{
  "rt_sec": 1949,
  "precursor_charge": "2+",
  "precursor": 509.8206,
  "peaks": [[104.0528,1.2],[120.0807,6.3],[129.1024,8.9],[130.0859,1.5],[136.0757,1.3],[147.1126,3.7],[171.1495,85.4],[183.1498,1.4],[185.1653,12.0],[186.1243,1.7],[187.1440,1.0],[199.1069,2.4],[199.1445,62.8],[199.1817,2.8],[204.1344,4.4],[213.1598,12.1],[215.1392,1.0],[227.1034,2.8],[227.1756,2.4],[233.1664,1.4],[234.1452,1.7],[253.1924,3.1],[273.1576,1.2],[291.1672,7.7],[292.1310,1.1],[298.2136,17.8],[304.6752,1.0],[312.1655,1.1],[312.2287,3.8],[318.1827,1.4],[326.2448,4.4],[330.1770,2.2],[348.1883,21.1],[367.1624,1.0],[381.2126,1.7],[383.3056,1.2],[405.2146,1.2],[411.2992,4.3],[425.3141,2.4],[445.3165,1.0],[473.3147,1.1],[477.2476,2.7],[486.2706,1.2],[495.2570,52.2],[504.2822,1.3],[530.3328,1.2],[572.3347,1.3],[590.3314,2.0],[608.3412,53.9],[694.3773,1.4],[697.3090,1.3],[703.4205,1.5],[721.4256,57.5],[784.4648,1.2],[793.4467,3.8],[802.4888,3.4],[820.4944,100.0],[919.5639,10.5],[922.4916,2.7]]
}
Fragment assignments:
147.1126	y1 +K
204.1344	y2 +G
291.1672	y3 +S
348.1883	y4 +G
495.2570	y5 +F
608.3412	y6 +I
304.6752	y6(2+)
721.4256	y7 +L
820.4944	y8 +V
919.5639	y9 +V
199.1445	b2 +VV
298.2136	b3 +V
411.2992	b4 +L
129.1024	y1-H2O
130.0859	y1-NH3
186.1243	y2-H2O
273.1576	y3-H2O
330.1770	y4-H2O
477.2476	y5-H2O
590.3314	y6-H2O
703.4205	y7-H2O
802.4888	y8-H2O
171.1495	a2
383.3056	a4
185.1653	internal-VL-CO
199.1817	internal-LI-CO
213.1598	internal-VL
227.1756	internal-LI
292.1310	internal-FGS
312.2287	internal-VVL
318.1827	internal-IFG
326.2448	internal-VLI
405.2146	internal-IFGS
425.3141	internal-VVLI
473.3147	internal-VLIF
120.0807	immonium F
Top hit: VVVLIFGSGK
How sure: 99%
Modified residues: none
Elemental formula: C49H83N11O12
Theoretical neutral mass: 1017.6223 Da
Mass error: +4.3 ppm
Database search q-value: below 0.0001
Source protein: TATA-box-binding protein (tbp, Q6M0L3)
Order taken from the database: none

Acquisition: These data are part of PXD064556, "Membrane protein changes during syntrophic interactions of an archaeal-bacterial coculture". Species in the dataset: Nitratidesulfovibrio vulgaris str. Hildenborough and Methanococcus maripaludis S2. The sample: treatment: monoculture; material: whole cells; medium: CCMA medium, anaerobic, 37 °C; time: stationary phase. Digestion enzyme: trypsin. Instrument: Orbitrap Exploris 480; fragmentation: HCD.